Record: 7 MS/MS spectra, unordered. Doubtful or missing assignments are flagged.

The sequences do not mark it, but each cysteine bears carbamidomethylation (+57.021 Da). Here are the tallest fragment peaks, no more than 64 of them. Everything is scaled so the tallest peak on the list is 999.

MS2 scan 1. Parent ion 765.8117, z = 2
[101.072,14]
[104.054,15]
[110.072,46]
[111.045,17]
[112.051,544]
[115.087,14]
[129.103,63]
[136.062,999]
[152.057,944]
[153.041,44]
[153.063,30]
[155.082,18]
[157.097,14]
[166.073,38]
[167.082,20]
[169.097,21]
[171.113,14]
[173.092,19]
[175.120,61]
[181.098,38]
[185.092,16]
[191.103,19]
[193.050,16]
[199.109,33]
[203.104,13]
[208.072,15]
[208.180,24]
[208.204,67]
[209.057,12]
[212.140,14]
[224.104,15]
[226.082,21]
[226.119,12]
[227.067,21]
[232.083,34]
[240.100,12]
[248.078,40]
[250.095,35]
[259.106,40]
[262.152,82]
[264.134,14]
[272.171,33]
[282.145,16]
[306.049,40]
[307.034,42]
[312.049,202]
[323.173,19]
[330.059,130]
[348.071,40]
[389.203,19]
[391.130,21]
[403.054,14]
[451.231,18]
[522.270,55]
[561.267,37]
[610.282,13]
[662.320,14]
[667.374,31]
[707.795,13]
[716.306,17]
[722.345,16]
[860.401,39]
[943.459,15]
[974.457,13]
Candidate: MSGDVT[+79.9663]PTTPSDSR
Match confidence: good
Modifications: phosphorylation on T6 | Calculated monoisotopic mass: 1529.6069 Da | Measured neutral mass: 1529.609 Da
What each peak is:
[101.072,14] (unassigned)
[104.054,15] (Imm-M)
[110.072,46] (unassigned)
[111.045,17] (unassigned)
[112.051,544] (unassigned)
[115.087,14] (unassigned)
[129.103,63] (unassigned)
[136.062,999] (unassigned)
[152.057,944] (unassigned)
[153.041,44] (unassigned)
[153.063,30] (unassigned)
[155.082,18] (unassigned)
[157.097,14] (unassigned)
[166.073,38] (unassigned)
[167.082,20] (unassigned)
[169.097,21] (unassigned)
[171.113,14] (unassigned)
[173.092,19] (unassigned)
[175.120,61] (y1)
[181.098,38] (unassigned)
[185.092,16] (unassigned)
[191.103,19] (unassigned)
[193.050,16] (unassigned)
[199.109,33] (unassigned)
[203.104,13] (unassigned)
[208.072,15] (unassigned)
[208.180,24] (unassigned)
[208.204,67] (unassigned)
[209.057,12] (unassigned)
[212.140,14] (unassigned)
[224.104,15] (unassigned)
[226.082,21] (unassigned)
[226.119,12] (unassigned)
[227.067,21] (unassigned)
[232.083,34] (unassigned)
[240.100,12] (unassigned)
[248.078,40] (unassigned)
[250.095,35] (unassigned)
[259.106,40] (unassigned)
[262.152,82] (y2)
[264.134,14] (unassigned)
[272.171,33] (unassigned)
[282.145,16] (unassigned)
[306.049,40] (unassigned)
[307.034,42] (unassigned)
[312.049,202] (unassigned)
[323.173,19] (unassigned)
[330.059,130] (unassigned)
[348.071,40] (unassigned)
[389.203,19] (unassigned)
[391.130,21] (b4)
[403.054,14] (unassigned)
[451.231,18] (unassigned)
[522.270,55] (unassigned)
[561.267,37] (y5)
[610.282,13] (unassigned)
[662.320,14] (y6)
[667.374,31] (unassigned)
[707.795,13] (unassigned)
[716.306,17] (unassigned)
[722.345,16] (unassigned)
[860.401,39] (unassigned)
[943.459,15] (y9-98)
[974.457,13] (unassigned)

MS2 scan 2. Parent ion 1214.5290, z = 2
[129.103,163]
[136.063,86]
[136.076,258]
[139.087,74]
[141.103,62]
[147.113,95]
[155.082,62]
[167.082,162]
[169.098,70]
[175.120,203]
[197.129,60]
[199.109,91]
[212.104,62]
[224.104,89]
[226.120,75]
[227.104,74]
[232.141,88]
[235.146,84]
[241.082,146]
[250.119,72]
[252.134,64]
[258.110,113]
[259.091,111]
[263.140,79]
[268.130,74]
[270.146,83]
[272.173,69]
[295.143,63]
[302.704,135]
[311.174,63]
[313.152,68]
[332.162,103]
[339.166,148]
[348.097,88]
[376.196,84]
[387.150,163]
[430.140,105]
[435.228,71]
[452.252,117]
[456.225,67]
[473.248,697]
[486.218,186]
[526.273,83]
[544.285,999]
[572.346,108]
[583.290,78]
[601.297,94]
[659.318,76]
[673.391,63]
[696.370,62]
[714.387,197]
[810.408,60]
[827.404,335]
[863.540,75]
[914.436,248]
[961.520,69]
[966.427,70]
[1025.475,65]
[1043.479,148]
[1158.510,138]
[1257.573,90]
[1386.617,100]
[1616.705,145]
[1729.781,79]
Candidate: YVS[+79.9663]PTALTEEVDESPADAPGSGR
Match confidence: firm
Modifications: phosphorylation on S3 | Calculated monoisotopic mass: 2427.0479 Da | Measured neutral mass: 2427.043 Da
What each peak is:
[129.103,163] (unassigned)
[136.063,86] (unassigned)
[136.076,258] (Imm-Y)
[139.087,74] (unassigned)
[141.103,62] (PA-28 internal)
[147.113,95] (unassigned)
[155.082,62] (PG internal)
[167.082,162] (unassigned)
[169.098,70] (PA internal)
[175.120,203] (y1)
[197.129,60] (unassigned)
[199.109,91] (PT internal)
[212.104,62] (unassigned)
[224.104,89] (unassigned)
[226.120,75] (APG internal)
[227.104,74] (unassigned)
[232.141,88] (y2)
[235.146,84] (a2)
[241.082,146] (EE-18 internal)
[250.119,72] (unassigned)
[252.134,64] (PTA-18 internal)
[258.110,113] (ADA internal)
[259.091,111] (EE internal)
[263.140,79] (b2)
[268.130,74] (unassigned)
[270.146,83] (PTA internal)
[272.173,69] (unassigned)
[295.143,63] (unassigned)
[302.704,135] (unassigned)
[311.174,63] (unassigned)
[313.152,68] (APGS internal)
[332.162,103] (b3-98)
[339.166,148] (unassigned)
[348.097,88] (unassigned)
[376.196,84] (y4)
[387.150,163] (unassigned)
[430.140,105] (b3)
[435.228,71] (unassigned)
[452.252,117] (unassigned)
[456.225,67] (y5-17)
[473.248,697] (y5)
[486.218,186] (unassigned)
[526.273,83] (y6-18)
[544.285,999] (y6)
[572.346,108] (unassigned)
[583.290,78] (unassigned)
[601.297,94] (b6-98)
[659.318,76] (y7)
[673.391,63] (unassigned)
[696.370,62] (unassigned)
[714.387,197] (b7-98)
[810.408,60] (unassigned)
[827.404,335] (y9)
[863.540,75] (unassigned)
[914.436,248] (y10)
[961.520,69] (unassigned)
[966.427,70] (unassigned)
[1025.475,65] (y11-18)
[1043.479,148] (y11)
[1158.510,138] (y12)
[1257.573,90] (y13)
[1386.617,100] (y14)
[1616.705,145] (y16)
[1729.781,79] (y17)

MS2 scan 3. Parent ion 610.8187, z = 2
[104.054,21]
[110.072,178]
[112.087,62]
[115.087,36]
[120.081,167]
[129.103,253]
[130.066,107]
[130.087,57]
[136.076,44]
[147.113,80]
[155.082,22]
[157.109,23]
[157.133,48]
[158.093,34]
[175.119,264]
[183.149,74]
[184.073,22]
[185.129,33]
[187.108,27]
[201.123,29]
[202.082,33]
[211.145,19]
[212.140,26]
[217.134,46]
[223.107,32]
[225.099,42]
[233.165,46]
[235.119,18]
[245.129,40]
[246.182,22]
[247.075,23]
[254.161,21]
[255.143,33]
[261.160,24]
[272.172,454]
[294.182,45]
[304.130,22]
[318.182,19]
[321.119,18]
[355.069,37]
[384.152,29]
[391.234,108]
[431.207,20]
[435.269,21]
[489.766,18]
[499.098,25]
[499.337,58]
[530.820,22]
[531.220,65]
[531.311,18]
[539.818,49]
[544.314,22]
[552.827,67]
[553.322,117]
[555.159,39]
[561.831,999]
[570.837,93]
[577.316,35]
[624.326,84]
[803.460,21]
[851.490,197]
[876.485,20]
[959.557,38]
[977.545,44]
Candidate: KTIRPWS[+79.9663]PR
Match confidence: good
Modifications: phosphorylation on S7 | Calculated monoisotopic mass: 1219.6227 Da | Measured neutral mass: 1219.623 Da
What each peak is:
[104.054,21] (unassigned)
[110.072,178] (unassigned)
[112.087,62] (Imm-R-17)
[115.087,36] (unassigned)
[120.081,167] (unassigned)
[129.103,253] (unassigned)
[130.066,107] (unassigned)
[130.087,57] (unassigned)
[136.076,44] (unassigned)
[147.113,80] (unassigned)
[155.082,22] (unassigned)
[157.109,23] (y1-18)
[157.133,48] (unassigned)
[158.093,34] (y1-17)
[175.119,264] (y1)
[183.149,74] (unassigned)
[184.073,22] (unassigned)
[185.129,33] (unassigned)
[187.108,27] (unassigned)
[201.123,29] (unassigned)
[202.082,33] (unassigned)
[211.145,19] (unassigned)
[212.140,26] (b2-18)
[217.134,46] (unassigned)
[223.107,32] (unassigned)
[225.099,42] (unassigned)
[233.165,46] (unassigned)
[235.119,18] (unassigned)
[245.129,40] (unassigned)
[246.182,22] (unassigned)
[247.075,23] (unassigned)
[254.161,21] (y2-18)
[255.143,33] (y2-17)
[261.160,24] (unassigned)
[272.172,454] (y2)
[294.182,45] (unassigned)
[304.130,22] (unassigned)
[318.182,19] (unassigned)
[321.119,18] (unassigned)
[355.069,37] (unassigned)
[384.152,29] (unassigned)
[391.234,108] (unassigned)
[431.207,20] (unassigned)
[435.269,21] (unassigned)
[489.766,18] (unassigned)
[499.098,25] (unassigned)
[499.337,58] (b4)
[530.820,22] (unassigned)
[531.220,65] (unassigned)
[531.311,18] (unassigned)
[539.818,49] (unassigned)
[544.314,22] (unassigned)
[552.827,67] (unassigned)
[553.322,117] (IRPW internal)
[555.159,39] (unassigned)
[561.831,999] (precursor-98^2+)
[570.837,93] (unassigned)
[577.316,35] (unassigned)
[624.326,84] (y5-98)
[803.460,21] (unassigned)
[851.490,197] (b7-98)
[876.485,20] (unassigned)
[959.557,38] (unassigned)
[977.545,44] (unassigned)

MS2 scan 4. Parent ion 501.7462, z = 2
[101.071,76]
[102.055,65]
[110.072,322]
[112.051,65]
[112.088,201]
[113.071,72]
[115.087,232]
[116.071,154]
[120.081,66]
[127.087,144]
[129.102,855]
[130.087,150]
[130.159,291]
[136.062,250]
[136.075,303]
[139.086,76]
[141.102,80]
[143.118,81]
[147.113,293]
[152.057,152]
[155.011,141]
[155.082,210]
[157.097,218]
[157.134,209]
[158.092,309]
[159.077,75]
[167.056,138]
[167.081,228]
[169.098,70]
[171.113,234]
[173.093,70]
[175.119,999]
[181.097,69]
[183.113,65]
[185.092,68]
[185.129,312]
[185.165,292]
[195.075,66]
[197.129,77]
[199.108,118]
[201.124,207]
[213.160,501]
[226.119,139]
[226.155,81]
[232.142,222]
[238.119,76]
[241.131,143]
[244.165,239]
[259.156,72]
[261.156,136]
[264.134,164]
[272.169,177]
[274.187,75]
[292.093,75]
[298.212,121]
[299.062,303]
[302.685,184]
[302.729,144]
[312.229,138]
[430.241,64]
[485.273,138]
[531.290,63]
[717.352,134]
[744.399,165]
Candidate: GVEADQEVR
Match confidence: firm
Modifications: none | Calculated monoisotopic mass: 1001.4778 Da | Measured neutral mass: 1001.478 Da
What each peak is:
[101.071,76] (Imm-Q)
[102.055,65] (Imm-E)
[110.072,322] (unassigned)
[112.051,65] (unassigned)
[112.088,201] (Imm-R-17)
[113.071,72] (unassigned)
[115.087,232] (unassigned)
[116.071,154] (unassigned)
[120.081,66] (unassigned)
[127.087,144] (unassigned)
[129.102,855] (a2)
[130.087,150] (unassigned)
[130.159,291] (unassigned)
[136.062,250] (unassigned)
[136.075,303] (unassigned)
[139.086,76] (b2-18)
[141.102,80] (unassigned)
[143.118,81] (unassigned)
[147.113,293] (unassigned)
[152.057,152] (unassigned)
[155.011,141] (unassigned)
[155.082,210] (unassigned)
[157.097,218] (b2)
[157.134,209] (unassigned)
[158.092,309] (y1-17)
[159.077,75] (unassigned)
[167.056,138] (unassigned)
[167.081,228] (unassigned)
[169.098,70] (unassigned)
[171.113,234] (unassigned)
[173.093,70] (unassigned)
[175.119,999] (y1)
[181.097,69] (unassigned)
[183.113,65] (unassigned)
[185.092,68] (unassigned)
[185.129,312] (unassigned)
[185.165,292] (unassigned)
[195.075,66] (unassigned)
[197.129,77] (unassigned)
[199.108,118] (unassigned)
[201.124,207] (unassigned)
[213.160,501] (unassigned)
[226.119,139] (unassigned)
[226.155,81] (unassigned)
[232.142,222] (unassigned)
[238.119,76] (unassigned)
[241.131,143] (unassigned)
[244.165,239] (unassigned)
[259.156,72] (unassigned)
[261.156,136] (unassigned)
[264.134,164] (unassigned)
[272.169,177] (unassigned)
[274.187,75] (y2)
[292.093,75] (unassigned)
[298.212,121] (unassigned)
[299.062,303] (unassigned)
[302.685,184] (unassigned)
[302.729,144] (unassigned)
[312.229,138] (unassigned)
[430.241,64] (unassigned)
[485.273,138] (unassigned)
[531.290,63] (y4)
[717.352,134] (y6)
[744.399,165] (unassigned)

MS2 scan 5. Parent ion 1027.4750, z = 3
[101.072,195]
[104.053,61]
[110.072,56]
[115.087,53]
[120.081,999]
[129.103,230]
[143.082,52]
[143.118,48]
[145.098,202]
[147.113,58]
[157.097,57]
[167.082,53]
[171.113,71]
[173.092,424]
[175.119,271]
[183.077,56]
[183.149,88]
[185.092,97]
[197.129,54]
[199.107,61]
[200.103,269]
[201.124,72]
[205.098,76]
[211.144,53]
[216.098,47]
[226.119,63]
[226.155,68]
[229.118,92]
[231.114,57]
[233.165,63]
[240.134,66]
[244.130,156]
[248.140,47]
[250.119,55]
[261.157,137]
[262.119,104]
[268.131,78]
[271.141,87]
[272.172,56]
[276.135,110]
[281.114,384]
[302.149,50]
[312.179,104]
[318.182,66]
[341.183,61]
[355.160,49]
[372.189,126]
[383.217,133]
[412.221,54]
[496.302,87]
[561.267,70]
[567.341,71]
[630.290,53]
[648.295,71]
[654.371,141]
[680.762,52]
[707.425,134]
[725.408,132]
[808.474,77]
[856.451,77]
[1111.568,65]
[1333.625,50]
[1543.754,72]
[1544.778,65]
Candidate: TAAQFSVSPSTFQSPISSS[+79.9663]SFMASALAHR
Match confidence: speculative
Competing matches: TAAQFSVSPSTFQSPISS[+79.9663]SSFMASALAHR [speculative]; TAAQFSVSPSTFQSPISSSS[+79.9663]FMASALAHR [speculative]; TAAQFSVSPSTFQSPIS[+79.9663]SSSFMASALAHR [speculative]
The peaks do not settle the modification site.
Measured neutral mass: 3079.403 Da
What each peak is for the leading candidate:
[101.072,195] (Imm-Q)
[104.053,61] (Imm-M)
[110.072,56] (Imm-H)
[115.087,53] (AA-28 internal)
[120.081,999] (Imm-F)
[129.103,230] (unassigned)
[143.082,52] (AA internal)
[143.118,48] (unassigned)
[145.098,202] (a2)
[147.113,58] (unassigned)
[157.097,57] (SP-28 internal)
[167.082,53] (SP-18 internal)
[171.113,71] (unassigned)
[173.092,424] (b2)
[175.119,271] (y1)
[183.077,56] (unassigned)
[183.149,88] (PI-28 internal)
[185.092,97] (SP internal)
[197.129,54] (unassigned)
[199.107,61] (unassigned)
[200.103,269] (AQ internal)
[201.124,72] (IS internal)
[205.098,76] (unassigned)
[211.144,53] (PI internal)
[216.098,47] (QS internal)
[226.119,63] (b3-18)
[226.155,68] (unassigned)
[229.118,92] (unassigned)
[231.114,57] (unassigned)
[233.165,63] (unassigned)
[240.134,66] (unassigned)
[244.130,156] (b3)
[248.140,47] (QF-28 internal)
[250.119,55] (unassigned)
[261.157,137] (unassigned)
[262.119,104] (unassigned)
[268.131,78] (unassigned)
[271.141,87] (AAQ internal)
[272.172,56] (unassigned)
[276.135,110] (QF internal)
[281.114,384] (unassigned)
[302.149,50] (unassigned)
[312.179,104] (y2)
[318.182,66] (unassigned)
[341.183,61] (unassigned)
[355.160,49] (b4-17)
[372.189,126] (b4)
[383.217,133] (y3)
[412.221,54] (unassigned)
[496.302,87] (y4)
[561.267,70] (PSTFQ internal)
[567.341,71] (y5)
[630.290,53] (unassigned)
[648.295,71] (unassigned)
[654.371,141] (y6)
[680.762,52] (unassigned)
[707.425,134] (unassigned)
[725.408,132] (y7)
[808.474,77] (unassigned)
[856.451,77] (y8)
[1111.568,65] (unassigned)
[1333.625,50] (y13-98)
[1543.754,72] (unassigned)
[1544.778,65] (unassigned)

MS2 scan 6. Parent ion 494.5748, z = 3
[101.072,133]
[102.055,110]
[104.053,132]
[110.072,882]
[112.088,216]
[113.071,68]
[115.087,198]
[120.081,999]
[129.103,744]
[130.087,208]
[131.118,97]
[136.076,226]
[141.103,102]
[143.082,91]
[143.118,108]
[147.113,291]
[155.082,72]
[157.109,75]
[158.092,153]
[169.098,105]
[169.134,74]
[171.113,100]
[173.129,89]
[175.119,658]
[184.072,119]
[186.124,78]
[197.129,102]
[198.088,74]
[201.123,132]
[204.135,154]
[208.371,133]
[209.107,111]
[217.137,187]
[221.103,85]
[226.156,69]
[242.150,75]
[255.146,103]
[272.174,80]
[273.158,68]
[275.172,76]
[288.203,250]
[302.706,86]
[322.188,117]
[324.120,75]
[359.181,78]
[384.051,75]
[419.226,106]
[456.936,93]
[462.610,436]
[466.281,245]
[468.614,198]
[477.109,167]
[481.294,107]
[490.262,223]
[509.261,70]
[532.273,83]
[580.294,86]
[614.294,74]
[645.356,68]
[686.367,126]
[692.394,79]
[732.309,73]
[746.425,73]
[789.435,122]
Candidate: KDETEEFIAGSAGK
Match confidence: good
Modifications: none | Calculated monoisotopic mass: 1480.7046 Da | Measured neutral mass: 1480.703 Da
What each peak is:
[101.072,133] (unassigned)
[102.055,110] (Imm-E)
[104.053,132] (unassigned)
[110.072,882] (unassigned)
[112.088,216] (unassigned)
[113.071,68] (unassigned)
[115.087,198] (unassigned)
[120.081,999] (Imm-F)
[129.103,744] (y1-18)
[130.087,208] (y1-17)
[131.118,97] (unassigned)
[136.076,226] (unassigned)
[141.103,102] (unassigned)
[143.082,91] (unassigned)
[143.118,108] (unassigned)
[147.113,291] (y1)
[155.082,72] (unassigned)
[157.109,75] (unassigned)
[158.092,153] (unassigned)
[169.098,105] (unassigned)
[169.134,74] (unassigned)
[171.113,100] (unassigned)
[173.129,89] (unassigned)
[175.119,658] (unassigned)
[184.072,119] (unassigned)
[186.124,78] (y2-18)
[197.129,102] (unassigned)
[198.088,74] (unassigned)
[201.123,132] (unassigned)
[204.135,154] (y2)
[208.371,133] (unassigned)
[209.107,111] (unassigned)
[217.137,187] (unassigned)
[221.103,85] (unassigned)
[226.156,69] (unassigned)
[242.150,75] (unassigned)
[255.146,103] (unassigned)
[272.174,80] (unassigned)
[273.158,68] (unassigned)
[275.172,76] (y3)
[288.203,250] (unassigned)
[302.706,86] (unassigned)
[322.188,117] (unassigned)
[324.120,75] (unassigned)
[359.181,78] (unassigned)
[384.051,75] (unassigned)
[419.226,106] (y5)
[456.936,93] (unassigned)
[462.610,436] (unassigned)
[466.281,245] (unassigned)
[468.614,198] (unassigned)
[477.109,167] (unassigned)
[481.294,107] (unassigned)
[490.262,223] (y6)
[509.261,70] (unassigned)
[532.273,83] (unassigned)
[580.294,86] (unassigned)
[614.294,74] (unassigned)
[645.356,68] (unassigned)
[686.367,126] (unassigned)
[692.394,79] (unassigned)
[732.309,73] (b6)
[746.425,73] (unassigned)
[789.435,122] (unassigned)

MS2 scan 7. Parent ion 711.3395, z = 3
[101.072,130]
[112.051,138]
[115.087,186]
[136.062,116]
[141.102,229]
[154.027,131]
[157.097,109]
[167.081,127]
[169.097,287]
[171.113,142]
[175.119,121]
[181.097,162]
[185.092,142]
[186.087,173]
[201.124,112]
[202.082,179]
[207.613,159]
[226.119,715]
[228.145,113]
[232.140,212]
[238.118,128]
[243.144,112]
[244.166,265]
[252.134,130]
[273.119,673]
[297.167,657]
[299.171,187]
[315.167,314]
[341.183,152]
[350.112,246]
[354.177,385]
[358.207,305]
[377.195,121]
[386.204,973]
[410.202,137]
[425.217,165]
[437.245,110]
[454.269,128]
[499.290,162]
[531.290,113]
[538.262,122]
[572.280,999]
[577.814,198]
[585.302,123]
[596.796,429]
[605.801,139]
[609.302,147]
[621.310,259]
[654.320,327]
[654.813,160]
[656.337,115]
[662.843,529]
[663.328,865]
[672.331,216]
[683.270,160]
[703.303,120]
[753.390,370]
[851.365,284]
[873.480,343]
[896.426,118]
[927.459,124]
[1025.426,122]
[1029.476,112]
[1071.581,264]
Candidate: ISNAIPSPQQASSPAGSQS[+79.9663]PK
Match confidence: firm
Modifications: phosphorylation on S19 | Calculated monoisotopic mass: 2130.9947 Da | Measured neutral mass: 2130.997 Da
What each peak is:
[101.072,130] (Imm-Q)
[112.051,138] (unassigned)
[115.087,186] (unassigned)
[136.062,116] (unassigned)
[141.102,229] (unassigned)
[154.027,131] (unassigned)
[157.097,109] (y3-98^2+)
[167.081,127] (unassigned)
[169.097,287] (unassigned)
[171.113,142] (unassigned)
[175.119,121] (unassigned)
[181.097,162] (unassigned)
[185.092,142] (unassigned)
[186.087,173] (unassigned)
[201.124,112] (b2)
[202.082,179] (unassigned)
[207.613,159] (unassigned)
[226.119,715] (PAG internal)
[228.145,113] (unassigned)
[232.140,212] (unassigned)
[238.118,128] (unassigned)
[243.144,112] (unassigned)
[244.166,265] (y2)
[252.134,130] (unassigned)
[273.119,673] (SNA internal)
[297.167,657] (unassigned)
[299.171,187] (NAI internal)
[315.167,314] (b3)
[341.183,152] (unassigned)
[350.112,246] (unassigned)
[354.177,385] (PQQ internal)
[358.207,305] (a4)
[377.195,121] (y8-98^2+)
[386.204,973] (b4)
[410.202,137] (PSPQ internal)
[425.217,165] (PQQA internal)
[437.245,110] (unassigned)
[454.269,128] (unassigned)
[499.290,162] (b5)
[531.290,113] (unassigned)
[538.262,122] (PSPQQ internal)
[572.280,999] (unassigned)
[577.814,198] (unassigned)
[585.302,123] (y6-98)
[596.796,429] (unassigned)
[605.801,139] (unassigned)
[609.302,147] (PSPQQA internal)
[621.310,259] (unassigned)
[654.320,327] (unassigned)
[654.813,160] (unassigned)
[656.337,115] (y7-98)
[662.843,529] (unassigned)
[663.328,865] (unassigned)
[672.331,216] (unassigned)
[683.270,160] (y6)
[703.303,120] (unassigned)
[753.390,370] (y8-98)
[851.365,284] (y8)
[873.480,343] (unassigned)
[896.426,118] (unassigned)
[927.459,124] (y10-98)
[1025.426,122] (y10)
[1029.476,112] (unassigned)
[1071.581,264] (unassigned)

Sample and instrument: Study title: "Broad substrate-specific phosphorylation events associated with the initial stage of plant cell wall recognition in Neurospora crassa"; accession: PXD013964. The sample analysed here came from Neurospora crassa. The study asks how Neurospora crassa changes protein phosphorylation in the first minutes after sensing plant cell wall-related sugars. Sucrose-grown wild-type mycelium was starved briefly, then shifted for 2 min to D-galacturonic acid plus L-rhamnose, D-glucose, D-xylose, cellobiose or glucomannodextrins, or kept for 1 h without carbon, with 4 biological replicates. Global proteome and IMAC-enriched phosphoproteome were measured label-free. Protein cleavage by trypsin. The instrument was Q Exactive.